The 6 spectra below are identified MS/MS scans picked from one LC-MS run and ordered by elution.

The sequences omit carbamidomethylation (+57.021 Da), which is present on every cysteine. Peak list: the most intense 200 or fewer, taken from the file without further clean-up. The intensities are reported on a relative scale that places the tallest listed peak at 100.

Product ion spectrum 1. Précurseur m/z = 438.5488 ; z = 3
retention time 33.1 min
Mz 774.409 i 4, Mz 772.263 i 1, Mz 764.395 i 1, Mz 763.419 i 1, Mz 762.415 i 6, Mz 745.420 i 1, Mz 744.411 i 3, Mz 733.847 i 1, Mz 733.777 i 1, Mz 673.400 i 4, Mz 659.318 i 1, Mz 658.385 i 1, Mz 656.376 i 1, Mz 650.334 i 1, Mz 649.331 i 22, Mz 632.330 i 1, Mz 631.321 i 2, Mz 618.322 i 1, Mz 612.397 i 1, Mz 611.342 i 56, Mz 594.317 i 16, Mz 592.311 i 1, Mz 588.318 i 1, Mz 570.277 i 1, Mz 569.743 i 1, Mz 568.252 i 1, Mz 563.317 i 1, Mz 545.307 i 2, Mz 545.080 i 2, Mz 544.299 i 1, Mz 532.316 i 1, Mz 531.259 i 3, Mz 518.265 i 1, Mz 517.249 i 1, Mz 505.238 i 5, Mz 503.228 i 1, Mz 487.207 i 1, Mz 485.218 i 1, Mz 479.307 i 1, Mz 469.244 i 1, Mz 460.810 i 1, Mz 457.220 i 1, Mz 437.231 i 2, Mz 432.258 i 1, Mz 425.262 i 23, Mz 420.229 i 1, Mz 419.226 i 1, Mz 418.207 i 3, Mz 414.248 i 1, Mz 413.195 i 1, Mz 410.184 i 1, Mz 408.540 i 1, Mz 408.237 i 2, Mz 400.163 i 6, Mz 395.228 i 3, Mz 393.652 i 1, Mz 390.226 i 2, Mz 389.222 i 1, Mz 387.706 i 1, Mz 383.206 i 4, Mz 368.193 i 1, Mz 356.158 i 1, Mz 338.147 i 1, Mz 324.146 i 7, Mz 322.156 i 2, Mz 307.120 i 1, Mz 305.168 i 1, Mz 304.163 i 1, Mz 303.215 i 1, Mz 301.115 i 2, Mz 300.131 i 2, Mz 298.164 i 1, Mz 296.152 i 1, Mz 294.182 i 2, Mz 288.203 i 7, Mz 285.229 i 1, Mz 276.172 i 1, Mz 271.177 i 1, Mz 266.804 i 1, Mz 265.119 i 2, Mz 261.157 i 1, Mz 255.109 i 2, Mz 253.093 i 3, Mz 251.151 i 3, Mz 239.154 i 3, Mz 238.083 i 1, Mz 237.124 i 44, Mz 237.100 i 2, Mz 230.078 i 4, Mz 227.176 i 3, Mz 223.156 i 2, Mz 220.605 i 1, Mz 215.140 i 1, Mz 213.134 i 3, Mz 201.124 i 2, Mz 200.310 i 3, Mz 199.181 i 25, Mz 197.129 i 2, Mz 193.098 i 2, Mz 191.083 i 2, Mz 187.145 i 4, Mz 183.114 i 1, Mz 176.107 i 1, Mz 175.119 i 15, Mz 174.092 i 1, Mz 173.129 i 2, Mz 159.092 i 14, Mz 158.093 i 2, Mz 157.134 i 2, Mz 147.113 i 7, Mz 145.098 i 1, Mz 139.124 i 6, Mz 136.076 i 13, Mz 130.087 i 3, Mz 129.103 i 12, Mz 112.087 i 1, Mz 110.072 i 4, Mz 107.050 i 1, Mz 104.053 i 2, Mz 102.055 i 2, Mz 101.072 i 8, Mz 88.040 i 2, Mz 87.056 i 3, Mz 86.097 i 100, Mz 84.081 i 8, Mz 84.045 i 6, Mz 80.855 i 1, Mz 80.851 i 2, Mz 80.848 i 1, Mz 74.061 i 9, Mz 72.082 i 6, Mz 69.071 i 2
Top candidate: DHFPAQLSGGER (confidence 90%)
Source protein: ABC transporter ATP-binding protein (lolD, A0A0B7GVN0)
Peaks accounted for: 84.045 Imm-E-H2O; 86.097 Imm-L/I; 88.040 a1; 101.072 Imm-Q; 102.055 Imm-E; 110.072 Imm-H; 112.087 Imm-R-NH3; 158.093 y1-NH3; 175.119 y1; 253.093 b2; 304.163 y2; 305.168 y2 iso1; 400.163 b3; 418.207 y4; 505.238 y5; 568.252 b5; 618.322 y6

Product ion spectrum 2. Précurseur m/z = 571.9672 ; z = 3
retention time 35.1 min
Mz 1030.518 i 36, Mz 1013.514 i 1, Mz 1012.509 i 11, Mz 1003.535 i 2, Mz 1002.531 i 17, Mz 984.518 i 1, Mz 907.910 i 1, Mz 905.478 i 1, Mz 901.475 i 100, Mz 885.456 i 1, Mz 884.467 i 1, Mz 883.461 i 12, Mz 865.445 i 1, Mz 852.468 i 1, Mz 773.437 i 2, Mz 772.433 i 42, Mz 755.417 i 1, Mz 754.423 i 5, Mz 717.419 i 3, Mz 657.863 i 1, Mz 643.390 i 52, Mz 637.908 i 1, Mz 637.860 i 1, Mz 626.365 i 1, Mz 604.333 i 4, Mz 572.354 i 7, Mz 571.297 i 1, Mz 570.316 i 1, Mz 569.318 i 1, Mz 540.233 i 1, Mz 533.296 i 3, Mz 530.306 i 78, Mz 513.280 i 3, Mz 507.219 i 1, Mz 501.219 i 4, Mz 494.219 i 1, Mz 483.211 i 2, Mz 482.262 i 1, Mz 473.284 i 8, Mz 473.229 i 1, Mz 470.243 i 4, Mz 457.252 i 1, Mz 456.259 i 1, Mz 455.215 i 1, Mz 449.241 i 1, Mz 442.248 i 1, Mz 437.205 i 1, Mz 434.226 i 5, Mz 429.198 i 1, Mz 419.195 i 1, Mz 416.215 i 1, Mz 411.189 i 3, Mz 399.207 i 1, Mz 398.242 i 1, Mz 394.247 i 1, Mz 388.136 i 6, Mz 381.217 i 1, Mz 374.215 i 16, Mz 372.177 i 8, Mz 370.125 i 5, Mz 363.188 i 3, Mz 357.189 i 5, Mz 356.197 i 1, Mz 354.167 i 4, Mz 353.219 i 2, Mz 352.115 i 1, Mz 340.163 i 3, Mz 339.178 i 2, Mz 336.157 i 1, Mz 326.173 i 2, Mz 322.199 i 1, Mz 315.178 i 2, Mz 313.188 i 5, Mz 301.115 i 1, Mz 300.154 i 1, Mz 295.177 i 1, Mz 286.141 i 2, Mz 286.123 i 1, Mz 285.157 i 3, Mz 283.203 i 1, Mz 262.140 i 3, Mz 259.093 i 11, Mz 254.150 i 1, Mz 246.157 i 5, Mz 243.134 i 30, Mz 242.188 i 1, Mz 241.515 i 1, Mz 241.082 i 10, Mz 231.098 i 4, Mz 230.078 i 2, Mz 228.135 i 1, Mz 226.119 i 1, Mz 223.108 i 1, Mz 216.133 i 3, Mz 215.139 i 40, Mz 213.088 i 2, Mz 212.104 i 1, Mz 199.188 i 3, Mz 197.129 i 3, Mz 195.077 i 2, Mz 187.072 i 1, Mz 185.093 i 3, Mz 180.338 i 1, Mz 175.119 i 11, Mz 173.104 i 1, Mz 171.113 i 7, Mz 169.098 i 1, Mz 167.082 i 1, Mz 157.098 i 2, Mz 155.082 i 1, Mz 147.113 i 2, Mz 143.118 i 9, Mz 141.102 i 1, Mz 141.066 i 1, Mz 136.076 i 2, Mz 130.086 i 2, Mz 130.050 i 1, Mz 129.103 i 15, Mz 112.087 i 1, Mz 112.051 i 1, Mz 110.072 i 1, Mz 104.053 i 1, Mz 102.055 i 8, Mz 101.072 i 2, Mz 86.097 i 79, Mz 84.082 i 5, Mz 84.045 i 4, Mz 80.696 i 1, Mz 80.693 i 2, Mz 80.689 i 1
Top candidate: VADNPSKPGMLAVATDK (confidence 99%)
Peaks accounted for: 84.082 Imm-K-NH3; 86.097 Imm-L/I; 104.053 Imm-M; 129.103 y1-H2O; 130.086 y1-NH3; 143.118 a2; 147.113 y1; 171.113 b2; 262.140 y2; 286.141 b3; 363.188 y3; 416.215 y4-H2O; 434.226 y4; 533.296 y5; 604.333 y6; 657.863 y13^2+; 717.419 y7; 905.478 y9; 984.518 y10-H2O; 1002.531 y10; 1003.535 y10 iso1
Probably co-isolated: IEEELGVQAR, charge 2, m/z 572.30; its peaks: 175.119 y1; 243.134 b2; 246.157 y2; 372.177 b3; 374.215 y3; 473.284 y4; 501.219 b4; 530.306 y5; 643.390 y6; 772.433 y7; 901.475 y8; 1030.518 y9

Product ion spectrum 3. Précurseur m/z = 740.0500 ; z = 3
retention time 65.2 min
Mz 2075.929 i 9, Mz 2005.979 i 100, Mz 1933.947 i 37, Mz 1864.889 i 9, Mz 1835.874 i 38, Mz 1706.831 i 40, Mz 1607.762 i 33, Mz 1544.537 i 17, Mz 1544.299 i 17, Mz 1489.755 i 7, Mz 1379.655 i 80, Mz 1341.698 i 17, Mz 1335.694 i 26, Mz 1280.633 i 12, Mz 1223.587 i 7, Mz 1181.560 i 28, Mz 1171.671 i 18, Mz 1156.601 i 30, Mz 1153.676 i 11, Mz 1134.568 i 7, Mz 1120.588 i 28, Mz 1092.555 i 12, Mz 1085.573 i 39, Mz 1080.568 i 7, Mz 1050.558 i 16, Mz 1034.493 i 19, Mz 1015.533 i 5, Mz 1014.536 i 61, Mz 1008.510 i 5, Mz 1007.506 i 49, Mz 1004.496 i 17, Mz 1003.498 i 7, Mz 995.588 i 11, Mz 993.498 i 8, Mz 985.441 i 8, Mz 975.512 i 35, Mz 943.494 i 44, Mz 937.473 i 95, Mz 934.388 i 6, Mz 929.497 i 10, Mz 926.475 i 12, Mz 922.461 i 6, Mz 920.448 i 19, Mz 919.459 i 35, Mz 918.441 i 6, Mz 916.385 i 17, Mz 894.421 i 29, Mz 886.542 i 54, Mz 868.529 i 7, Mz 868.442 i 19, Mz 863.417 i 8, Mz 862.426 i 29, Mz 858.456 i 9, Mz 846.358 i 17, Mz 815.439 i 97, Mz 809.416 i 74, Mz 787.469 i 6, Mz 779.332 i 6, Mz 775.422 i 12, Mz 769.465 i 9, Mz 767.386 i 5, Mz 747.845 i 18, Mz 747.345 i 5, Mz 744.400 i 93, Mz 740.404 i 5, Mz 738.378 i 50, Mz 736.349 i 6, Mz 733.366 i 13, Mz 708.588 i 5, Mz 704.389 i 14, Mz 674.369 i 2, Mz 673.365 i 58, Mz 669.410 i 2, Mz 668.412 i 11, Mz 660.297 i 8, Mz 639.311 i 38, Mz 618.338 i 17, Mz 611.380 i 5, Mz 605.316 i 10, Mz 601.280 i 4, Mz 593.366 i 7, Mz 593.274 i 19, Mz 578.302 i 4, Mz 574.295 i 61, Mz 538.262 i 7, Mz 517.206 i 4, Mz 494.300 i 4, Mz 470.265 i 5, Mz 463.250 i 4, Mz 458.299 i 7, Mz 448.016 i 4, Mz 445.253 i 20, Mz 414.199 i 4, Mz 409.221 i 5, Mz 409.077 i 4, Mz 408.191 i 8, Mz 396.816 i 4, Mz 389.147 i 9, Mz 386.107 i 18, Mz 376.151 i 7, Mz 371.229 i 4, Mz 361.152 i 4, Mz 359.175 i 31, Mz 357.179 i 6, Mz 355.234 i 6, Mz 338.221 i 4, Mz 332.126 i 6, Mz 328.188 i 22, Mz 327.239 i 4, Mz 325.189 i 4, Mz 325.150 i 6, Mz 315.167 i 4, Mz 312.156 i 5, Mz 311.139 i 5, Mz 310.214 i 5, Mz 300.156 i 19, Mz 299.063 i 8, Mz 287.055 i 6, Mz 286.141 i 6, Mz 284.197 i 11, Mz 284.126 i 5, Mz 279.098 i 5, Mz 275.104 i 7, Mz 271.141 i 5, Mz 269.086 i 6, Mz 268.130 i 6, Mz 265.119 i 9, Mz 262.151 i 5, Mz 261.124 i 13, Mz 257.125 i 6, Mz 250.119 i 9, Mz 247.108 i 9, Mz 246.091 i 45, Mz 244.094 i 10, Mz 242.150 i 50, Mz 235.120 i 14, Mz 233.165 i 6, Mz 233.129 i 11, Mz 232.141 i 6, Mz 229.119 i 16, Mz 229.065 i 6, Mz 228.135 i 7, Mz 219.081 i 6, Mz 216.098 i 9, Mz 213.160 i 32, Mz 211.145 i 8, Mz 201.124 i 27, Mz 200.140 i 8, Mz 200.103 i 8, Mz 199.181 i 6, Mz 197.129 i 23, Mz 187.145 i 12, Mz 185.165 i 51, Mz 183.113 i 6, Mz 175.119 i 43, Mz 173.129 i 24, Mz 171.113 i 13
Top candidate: VIAVEVLDYTLGEPDESGRR (confidence 90%)
Source protein: NADPH-dependent glutamate synthase (sudA, A0A0B7GTF1)
Peaks accounted for: 175.119 y1; 185.165 a2; 213.160 b2; 284.126 GEP internal; 284.197 b3; 300.156 AVE internal; 328.188 VEV internal; 494.300 b5-H2O; 593.366 b6-H2O; 611.380 b6; 747.845 y13^2+; 918.441 y16^2+; 985.441 y9-NH3; 1003.498 y18^2+; 1379.655 y12; 1607.762 y14; 1706.831 y15; 1835.874 y16; 2005.979 y18

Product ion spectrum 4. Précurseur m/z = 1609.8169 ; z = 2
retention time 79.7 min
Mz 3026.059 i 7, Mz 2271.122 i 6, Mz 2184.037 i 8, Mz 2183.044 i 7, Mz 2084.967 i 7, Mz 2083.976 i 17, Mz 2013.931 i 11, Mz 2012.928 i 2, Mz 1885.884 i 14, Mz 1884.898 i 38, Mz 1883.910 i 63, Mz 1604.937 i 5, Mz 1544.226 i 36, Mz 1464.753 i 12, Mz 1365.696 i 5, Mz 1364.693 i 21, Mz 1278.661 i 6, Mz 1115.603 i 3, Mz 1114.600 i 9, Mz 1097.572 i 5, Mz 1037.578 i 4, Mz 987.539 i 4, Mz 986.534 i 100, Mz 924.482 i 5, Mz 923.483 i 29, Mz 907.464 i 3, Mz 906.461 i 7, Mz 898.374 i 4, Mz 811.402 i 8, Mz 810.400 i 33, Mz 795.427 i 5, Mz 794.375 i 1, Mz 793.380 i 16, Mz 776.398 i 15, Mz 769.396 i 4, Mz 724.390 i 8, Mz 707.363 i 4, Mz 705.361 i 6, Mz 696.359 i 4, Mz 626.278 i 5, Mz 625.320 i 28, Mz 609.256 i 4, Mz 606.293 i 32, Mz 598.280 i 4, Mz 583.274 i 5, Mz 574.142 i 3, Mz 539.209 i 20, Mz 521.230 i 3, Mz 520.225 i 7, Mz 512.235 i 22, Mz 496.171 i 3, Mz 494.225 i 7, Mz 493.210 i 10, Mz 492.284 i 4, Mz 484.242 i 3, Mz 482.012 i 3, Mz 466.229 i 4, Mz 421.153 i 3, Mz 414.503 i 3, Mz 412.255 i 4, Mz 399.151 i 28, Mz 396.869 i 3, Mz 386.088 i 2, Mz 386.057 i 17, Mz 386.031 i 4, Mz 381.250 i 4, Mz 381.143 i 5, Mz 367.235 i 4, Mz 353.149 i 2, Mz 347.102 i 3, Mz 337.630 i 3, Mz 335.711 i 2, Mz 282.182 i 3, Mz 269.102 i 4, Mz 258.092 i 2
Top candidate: AILNPGDEIIVAEPCYVSYQPLAVLCDAK (confidence 99%)
Peaks accounted for: 258.092 PC internal; 282.182 PLA internal; 347.102 CDA internal; 381.250 PLAV internal; 399.151 PGDE internal; 412.255 b4; 421.153 PCY internal; 492.284 b5-NH3; 493.210 y4; 512.235 PGDEI internal; 520.225 PCYV internal; 521.230 PCYV internal iso1; 606.293 y5; 625.320 PGDEII internal; 705.361 y6; 776.398 y7; 793.380 b8-NH3; 810.400 b8; 811.402 b8 iso1; 906.461 b9-NH3; 907.464 b9-NH3 iso1; 923.483 b9; 924.482 b9 iso1; 986.534 y9; 987.539 y9 iso1; 1097.572 y10-NH3; 1114.600 y10; 1115.603 y10 iso1; 1364.693 y12; 1365.696 y12 iso1; 1883.910 y16; 1884.898 y16 iso1; 2012.928 y17; 2083.976 y18; 2084.967 y18 iso1; 2183.044 y19; 2184.037 y19 iso1

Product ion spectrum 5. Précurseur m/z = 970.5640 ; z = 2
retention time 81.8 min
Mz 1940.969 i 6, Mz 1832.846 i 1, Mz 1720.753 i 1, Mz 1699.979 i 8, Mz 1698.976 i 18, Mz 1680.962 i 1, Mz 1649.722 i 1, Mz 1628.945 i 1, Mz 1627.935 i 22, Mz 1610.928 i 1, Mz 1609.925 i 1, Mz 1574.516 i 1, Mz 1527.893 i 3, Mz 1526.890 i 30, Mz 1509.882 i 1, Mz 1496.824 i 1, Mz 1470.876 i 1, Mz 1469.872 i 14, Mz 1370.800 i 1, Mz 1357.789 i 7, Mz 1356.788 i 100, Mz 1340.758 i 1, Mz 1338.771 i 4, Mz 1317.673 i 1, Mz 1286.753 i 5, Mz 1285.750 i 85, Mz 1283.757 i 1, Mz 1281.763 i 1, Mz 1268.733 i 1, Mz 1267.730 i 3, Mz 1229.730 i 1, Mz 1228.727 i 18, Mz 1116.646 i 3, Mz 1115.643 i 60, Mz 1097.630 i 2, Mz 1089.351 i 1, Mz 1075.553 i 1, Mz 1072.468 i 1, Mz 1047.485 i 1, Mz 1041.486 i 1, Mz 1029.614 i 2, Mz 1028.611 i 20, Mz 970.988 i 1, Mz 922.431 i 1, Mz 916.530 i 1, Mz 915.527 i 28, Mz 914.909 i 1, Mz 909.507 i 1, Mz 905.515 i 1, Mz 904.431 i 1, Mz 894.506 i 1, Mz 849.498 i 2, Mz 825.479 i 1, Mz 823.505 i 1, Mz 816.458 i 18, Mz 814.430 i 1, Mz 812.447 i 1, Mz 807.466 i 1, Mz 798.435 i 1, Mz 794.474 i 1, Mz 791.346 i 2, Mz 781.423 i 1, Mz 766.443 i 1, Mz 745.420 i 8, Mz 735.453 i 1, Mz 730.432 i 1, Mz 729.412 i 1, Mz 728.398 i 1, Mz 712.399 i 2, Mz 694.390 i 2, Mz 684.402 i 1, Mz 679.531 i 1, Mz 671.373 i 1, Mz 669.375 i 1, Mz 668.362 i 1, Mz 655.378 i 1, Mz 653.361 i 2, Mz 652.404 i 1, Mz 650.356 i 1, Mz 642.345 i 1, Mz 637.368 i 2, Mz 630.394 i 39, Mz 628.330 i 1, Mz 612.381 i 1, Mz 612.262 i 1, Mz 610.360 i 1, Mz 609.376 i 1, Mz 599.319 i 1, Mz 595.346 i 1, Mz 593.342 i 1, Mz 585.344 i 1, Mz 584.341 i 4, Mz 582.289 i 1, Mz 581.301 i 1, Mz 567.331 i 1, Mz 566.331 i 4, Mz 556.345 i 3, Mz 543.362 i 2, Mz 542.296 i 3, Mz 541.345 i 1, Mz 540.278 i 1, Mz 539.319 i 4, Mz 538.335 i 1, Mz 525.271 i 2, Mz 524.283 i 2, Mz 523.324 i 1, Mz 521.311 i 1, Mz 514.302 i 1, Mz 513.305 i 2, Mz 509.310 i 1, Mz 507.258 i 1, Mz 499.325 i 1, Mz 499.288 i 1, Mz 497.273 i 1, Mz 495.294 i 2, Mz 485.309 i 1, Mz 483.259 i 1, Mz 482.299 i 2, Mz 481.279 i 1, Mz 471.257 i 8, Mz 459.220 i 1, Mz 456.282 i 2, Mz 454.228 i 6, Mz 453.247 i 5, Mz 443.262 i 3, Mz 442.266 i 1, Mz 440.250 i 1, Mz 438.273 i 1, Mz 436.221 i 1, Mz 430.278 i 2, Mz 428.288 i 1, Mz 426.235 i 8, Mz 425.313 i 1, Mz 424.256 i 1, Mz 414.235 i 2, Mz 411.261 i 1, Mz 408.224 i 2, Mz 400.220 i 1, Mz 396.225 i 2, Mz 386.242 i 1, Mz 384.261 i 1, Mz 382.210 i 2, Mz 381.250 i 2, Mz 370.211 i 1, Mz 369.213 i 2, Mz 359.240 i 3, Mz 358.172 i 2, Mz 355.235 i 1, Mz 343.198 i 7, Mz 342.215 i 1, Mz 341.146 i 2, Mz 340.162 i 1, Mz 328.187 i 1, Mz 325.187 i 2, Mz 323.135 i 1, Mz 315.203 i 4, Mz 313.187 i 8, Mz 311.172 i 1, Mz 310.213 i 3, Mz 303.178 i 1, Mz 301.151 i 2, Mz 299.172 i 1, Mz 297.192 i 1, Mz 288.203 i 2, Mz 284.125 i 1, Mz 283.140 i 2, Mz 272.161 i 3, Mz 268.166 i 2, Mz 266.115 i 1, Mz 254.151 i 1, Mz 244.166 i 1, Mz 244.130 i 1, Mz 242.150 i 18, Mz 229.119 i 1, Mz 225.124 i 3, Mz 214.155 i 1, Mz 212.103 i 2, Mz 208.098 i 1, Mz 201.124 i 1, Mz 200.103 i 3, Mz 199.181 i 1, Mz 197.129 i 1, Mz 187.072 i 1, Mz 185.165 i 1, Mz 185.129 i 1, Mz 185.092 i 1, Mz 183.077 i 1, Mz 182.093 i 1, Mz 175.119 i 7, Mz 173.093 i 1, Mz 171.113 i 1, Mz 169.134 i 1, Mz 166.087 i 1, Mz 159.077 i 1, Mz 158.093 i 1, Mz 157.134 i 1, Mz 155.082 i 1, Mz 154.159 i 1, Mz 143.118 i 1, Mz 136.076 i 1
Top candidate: IQATGIAGLSIVADSLAAIR (confidence 99%)
Source protein: Formate acetyltransferase (pflB, A0AAE6IX37)
Peaks accounted for: 143.118 GI-CO internal; 155.082 AT-H2O internal; 157.134 IA-CO internal; 158.093 y1-NH3; 159.077 TG internal; 171.113 GI internal; 173.093 AT internal; 175.119 y1; 185.129 IA internal; 187.072 AD internal; 200.103 QA internal; 201.124 LS internal; 214.155 a2; 225.124 b2-NH3; 242.150 b2; 254.151 TGI-H2O internal; 272.161 TGI internal; 283.140 QAT-H2O internal; 288.203 y2; 299.172 GIAG internal; 301.151 QAT internal; 313.187 b3; 342.215 y3-NH3; 343.198 ATGI internal; 355.235 IAGL internal; 358.172 QATG internal; 359.240 y3; 386.242 a4; 396.225 b4-H2O; 414.235 b4; 430.278 y4; 443.262 a5; 453.247 b5-H2O; 454.228 b5-NH3; 471.257 b5; 543.362 y5; 556.345 a6; 566.331 b6-H2O; 567.331 b6-H2O iso1; 584.341 b6; 585.344 b6 iso1; 612.381 y6-H2O; 630.394 y6; 637.368 b7-H2O; 655.378 b7; 684.402 a8; 694.390 b8-H2O; 712.399 b8; 728.398 y7-NH3; 745.420 y7; 807.466 b9-H2O; 816.458 y8; 825.479 b9; 894.506 b10-H2O; 905.515 y19-NH3^2+; 915.527 y9; 916.530 y9 iso1; 1028.611 y10; 1029.614 y10 iso1; 1097.630 y11-H2O; 1115.643 y11; 1116.646 y11 iso1; 1228.727 y12; 1229.730 y12 iso1; 1267.730 y13-H2O; 1268.733 y13-H2O iso1; 1285.750 y13; 1286.753 y13 iso1; 1338.771 y14-H2O; 1356.788 y14; 1357.789 y14 iso1; 1469.872 y15; 1470.876 y15 iso1; 1526.890 y16; 1527.893 y16 iso1; 1609.925 y17-H2O; 1610.928 y17-H2O iso1; 1627.935 y17; 1628.945 y17 iso1; 1680.962 y18-H2O; 1698.976 y18; 1699.979 y18 iso1

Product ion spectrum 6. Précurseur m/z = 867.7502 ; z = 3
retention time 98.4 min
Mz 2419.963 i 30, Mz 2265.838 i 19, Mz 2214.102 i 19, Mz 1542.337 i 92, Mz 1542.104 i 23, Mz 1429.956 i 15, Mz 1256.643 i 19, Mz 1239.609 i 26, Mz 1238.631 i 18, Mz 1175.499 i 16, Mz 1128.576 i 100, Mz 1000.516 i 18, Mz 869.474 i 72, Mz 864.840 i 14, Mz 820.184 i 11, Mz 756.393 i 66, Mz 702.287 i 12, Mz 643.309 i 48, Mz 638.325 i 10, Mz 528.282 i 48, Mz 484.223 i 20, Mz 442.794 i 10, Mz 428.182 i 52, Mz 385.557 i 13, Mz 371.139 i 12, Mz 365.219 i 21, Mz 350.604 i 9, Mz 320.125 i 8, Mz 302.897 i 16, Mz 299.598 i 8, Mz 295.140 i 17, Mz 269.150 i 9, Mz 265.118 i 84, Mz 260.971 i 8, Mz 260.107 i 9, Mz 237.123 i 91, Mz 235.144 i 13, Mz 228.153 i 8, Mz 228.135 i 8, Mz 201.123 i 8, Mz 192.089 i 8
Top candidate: TYYVGFDASGGGAVQGAMILDYFAK (confidence 90%)
Peaks accounted for: 201.123 y2-NH3; 228.135 VQ internal; 237.123 a2; 260.107 GAM internal; 265.118 b2; 320.125 GFD internal; 365.219 y3; 428.182 b3; 528.282 y4; 643.309 y5; 756.393 y6; 869.474 y7; 1000.516 y8; 1128.576 y10; 1175.499 b12; 1238.631 y11-H2O; 1239.609 y11-NH3; 1256.643 y11

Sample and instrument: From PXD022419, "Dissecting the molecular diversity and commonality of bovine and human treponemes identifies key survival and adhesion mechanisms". Experimental condition: organism: Treponema phagedenis; material: cell pellet. Cleavage enzyme: trypsin. Instrument of acquisition: Q Exactive.